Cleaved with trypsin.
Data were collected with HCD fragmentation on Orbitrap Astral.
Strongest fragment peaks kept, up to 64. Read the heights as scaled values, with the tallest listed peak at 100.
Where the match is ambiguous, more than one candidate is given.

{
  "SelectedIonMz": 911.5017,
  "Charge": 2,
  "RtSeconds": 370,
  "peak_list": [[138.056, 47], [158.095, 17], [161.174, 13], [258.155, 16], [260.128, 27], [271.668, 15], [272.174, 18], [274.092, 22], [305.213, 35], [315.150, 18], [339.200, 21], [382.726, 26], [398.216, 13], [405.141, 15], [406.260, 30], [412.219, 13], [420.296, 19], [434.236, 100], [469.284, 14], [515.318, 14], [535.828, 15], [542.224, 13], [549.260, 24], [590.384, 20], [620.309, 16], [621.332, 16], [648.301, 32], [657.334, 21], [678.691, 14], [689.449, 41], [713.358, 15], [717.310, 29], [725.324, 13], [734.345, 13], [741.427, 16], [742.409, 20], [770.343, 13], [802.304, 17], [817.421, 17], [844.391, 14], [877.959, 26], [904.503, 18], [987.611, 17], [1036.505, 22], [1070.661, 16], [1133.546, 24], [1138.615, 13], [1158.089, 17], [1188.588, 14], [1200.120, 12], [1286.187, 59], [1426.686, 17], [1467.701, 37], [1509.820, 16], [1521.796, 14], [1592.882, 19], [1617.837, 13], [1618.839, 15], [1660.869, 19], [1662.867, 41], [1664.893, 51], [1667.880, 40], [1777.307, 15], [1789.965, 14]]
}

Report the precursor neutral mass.
With 1.00728 as the proton mass, (m/z − 1.00728) × 2 = 1820.989 Da.

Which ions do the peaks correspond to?
158.095 is y1-NH3; 258.155 is y2-H2O; 305.213 is intact tag; 406.260 is b1; 434.236 is y4; 549.260 is y5; 590.384 is b3; 620.309 is y6; 689.449 is b4; 717.310 is y7-NH3; 734.345 is y7; 987.611 is b7; 1070.661 is b8-H2O; 1133.546 is y11

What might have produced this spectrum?
[TMTpro]-TLAVANITNADSATR
Est. probability: 99%

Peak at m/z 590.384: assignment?
Ion: b3. m/z: 590.384. Corresponds to the first 3 residues (TLA), charge 1+.

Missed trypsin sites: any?
No missed cleavages.

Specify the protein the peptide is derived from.
Stomatin (STOM, P27105), residues 130 to 144.

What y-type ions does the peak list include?
y4, y5, y6, y7 and y11.